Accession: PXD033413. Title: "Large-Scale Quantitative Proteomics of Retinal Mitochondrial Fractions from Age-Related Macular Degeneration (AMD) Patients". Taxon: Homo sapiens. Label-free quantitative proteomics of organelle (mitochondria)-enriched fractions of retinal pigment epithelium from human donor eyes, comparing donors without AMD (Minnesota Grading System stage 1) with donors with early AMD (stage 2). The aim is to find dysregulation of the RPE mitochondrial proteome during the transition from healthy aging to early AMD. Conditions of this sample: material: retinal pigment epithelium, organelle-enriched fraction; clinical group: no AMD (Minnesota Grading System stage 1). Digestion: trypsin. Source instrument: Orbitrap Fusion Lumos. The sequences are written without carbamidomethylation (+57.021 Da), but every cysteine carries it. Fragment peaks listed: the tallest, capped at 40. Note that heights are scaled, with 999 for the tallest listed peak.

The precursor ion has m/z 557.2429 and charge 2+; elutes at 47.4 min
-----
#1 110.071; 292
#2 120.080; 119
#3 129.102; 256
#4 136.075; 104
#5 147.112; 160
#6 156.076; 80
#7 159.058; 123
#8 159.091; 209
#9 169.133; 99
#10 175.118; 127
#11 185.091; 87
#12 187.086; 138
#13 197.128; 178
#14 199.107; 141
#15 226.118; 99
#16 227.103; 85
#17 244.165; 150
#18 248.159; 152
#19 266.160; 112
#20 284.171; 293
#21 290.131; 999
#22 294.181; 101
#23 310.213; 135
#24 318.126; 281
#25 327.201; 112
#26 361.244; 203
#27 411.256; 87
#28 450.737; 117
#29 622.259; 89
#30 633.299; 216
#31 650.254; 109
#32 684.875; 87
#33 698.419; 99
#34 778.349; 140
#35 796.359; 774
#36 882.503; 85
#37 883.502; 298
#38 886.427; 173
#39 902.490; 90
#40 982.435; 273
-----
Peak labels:
m/z 147.112: y1 +K
m/z 284.171: y2 +H
m/z 633.299: y5 +SFD
m/z 796.359: y6 +Y
m/z 982.435: y7 +W
m/z 318.126: b2 +MW
m/z 129.102: y1-H2O
m/z 266.160: y2-H2O
m/z 778.349: y6-H2O
m/z 290.131: a2
m/z 110.071: immonium H
m/z 120.080: immonium F
m/z 136.075: immonium Y
m/z 159.091: immonium W
Potential peptides:
1. MWYSFDHK: 0.99
Modifications: none | Formula: C53H68N12O13S | Theoretical neutral mass: 1112.4750 Da | Precursor mass error: -3.3 ppm | Intensity explained: 57% | Backbone bonds with an ion: 5 of 7 | Protein match: Sodium/hydrogen exchanger 9 (SLC9A9, Q8IVB4) | Residues the ladder does not order: S4-D6